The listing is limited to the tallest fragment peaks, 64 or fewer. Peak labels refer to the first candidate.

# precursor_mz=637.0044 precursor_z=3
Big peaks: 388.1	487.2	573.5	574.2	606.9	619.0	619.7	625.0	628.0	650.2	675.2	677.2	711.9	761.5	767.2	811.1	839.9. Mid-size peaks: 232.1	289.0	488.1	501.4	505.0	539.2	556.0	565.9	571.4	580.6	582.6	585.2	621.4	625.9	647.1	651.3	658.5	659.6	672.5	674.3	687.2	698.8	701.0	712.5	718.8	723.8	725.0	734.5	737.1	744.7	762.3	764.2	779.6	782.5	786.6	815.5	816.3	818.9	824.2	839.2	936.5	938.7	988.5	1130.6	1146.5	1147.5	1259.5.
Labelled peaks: 232.1 (y2), 289.0 (y3), 388.1 (y4), 487.2 (y5), 488.1 (y5 isotope), 573.5 (b11 2+), 621.4 (b12-H2O 2+), 650.2 (y6), 651.3 (y6 isotope), 711.9 (b13 2+), 744.7 (y15 2+), 761.5 (b14 2+), 811.1 (b15 2+), 818.9 (y16 2+), 839.9 (b16 2+), 1146.5 (b11), 1147.5 (b11 isotope), 1259.5 (b12)
Peptide matches:
* C(cam)LFGLGEALNAIYVVGGR - 99%
Molecular formula: C86H137N23O24S
Calculated monoisotopic mass: 1907.9928 Da
Share of listed intensity explained: 45%

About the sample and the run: Protease used: trypsin. For these spectra the fragmentation method was CID. Fragment m/z values are accurate only to about 0.5.